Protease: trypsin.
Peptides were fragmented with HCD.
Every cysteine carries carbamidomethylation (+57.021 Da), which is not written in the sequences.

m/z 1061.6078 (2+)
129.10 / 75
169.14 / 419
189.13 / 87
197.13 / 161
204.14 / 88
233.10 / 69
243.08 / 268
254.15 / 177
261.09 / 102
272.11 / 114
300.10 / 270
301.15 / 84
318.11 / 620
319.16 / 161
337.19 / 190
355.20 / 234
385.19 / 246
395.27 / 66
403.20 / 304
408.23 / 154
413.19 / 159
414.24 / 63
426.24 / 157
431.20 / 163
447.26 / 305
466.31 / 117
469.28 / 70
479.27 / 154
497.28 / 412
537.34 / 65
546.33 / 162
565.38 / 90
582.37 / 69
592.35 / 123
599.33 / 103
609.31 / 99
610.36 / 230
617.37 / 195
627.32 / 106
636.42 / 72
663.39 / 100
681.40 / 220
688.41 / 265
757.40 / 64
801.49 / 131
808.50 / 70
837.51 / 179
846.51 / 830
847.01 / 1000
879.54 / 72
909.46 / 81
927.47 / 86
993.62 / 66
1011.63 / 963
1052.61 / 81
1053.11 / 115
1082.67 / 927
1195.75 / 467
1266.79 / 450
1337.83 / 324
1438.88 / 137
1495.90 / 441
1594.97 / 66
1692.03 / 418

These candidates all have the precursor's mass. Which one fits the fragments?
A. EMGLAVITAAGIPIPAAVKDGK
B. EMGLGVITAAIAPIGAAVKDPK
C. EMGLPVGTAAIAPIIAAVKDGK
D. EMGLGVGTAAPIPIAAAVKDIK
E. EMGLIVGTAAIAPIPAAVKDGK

Answer: C

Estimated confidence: 99%
Assigned peaks: 204.14 is y2, 319.16 is y3, 447.26 is y4, 546.33 is y5, 617.37 is y6, 688.41 is y7, 801.49 is y8, 1011.63 is y10, 1082.67 is y11, 1195.75 is y12, 1266.79 is y13, 1337.83 is y14, 1438.88 is y15, 1495.90 is y16, 1594.97 is y17, 1692.03 is y18, 846.51 is y18++, 261.09 is b2, 318.11 is b3, 431.20 is b4, 627.32 is b6, 927.47 is b10, 129.10 is y1-H2O, 301.15 is y3-H2O, 993.62 is y10-H2O, 837.51 is y18-H2O++, 243.08 is b2-H2O, 300.10 is b3-H2O, 413.19 is b4-H2O, 609.31 is b6-H2O, 909.46 is b10-H2O, 233.10 is a2, 403.20 is a4, 599.33 is a6, 1052.61 is p-H2O++, 1053.11 is p-NH3++, 169.14 is int PV-CO, 197.13 is int PV, 254.15 is int PVG, 355.20 is int PVGT, 395.27 is int IAPI, 414.24 is int AVKD, 426.24 is int PVGTA, 466.31 is int PIIAA, 497.28 is int PVGTAA, 565.38 is int PIIAAV, 847.01 is y18++ isotope